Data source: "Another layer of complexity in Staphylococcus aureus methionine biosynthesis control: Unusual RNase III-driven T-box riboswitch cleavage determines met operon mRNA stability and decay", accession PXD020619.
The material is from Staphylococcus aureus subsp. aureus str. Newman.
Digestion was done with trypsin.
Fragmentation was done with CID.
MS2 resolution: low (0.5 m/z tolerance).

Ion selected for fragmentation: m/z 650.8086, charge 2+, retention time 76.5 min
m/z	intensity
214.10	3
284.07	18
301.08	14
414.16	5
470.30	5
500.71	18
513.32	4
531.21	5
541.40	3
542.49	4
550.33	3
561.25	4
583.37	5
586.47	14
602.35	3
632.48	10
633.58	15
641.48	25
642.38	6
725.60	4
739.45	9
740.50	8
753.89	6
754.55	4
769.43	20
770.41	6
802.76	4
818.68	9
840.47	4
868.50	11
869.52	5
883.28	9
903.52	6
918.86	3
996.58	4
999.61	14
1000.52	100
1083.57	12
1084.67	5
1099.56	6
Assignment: WNPYSYTYAK(+8)
How sure: moderate
Fragment matches: 284.07 -> b2-NH3, 301.08 -> b2, 500.71 -> y8 2+, 561.25 -> b4, 903.52 -> y7, 1000.52 -> y8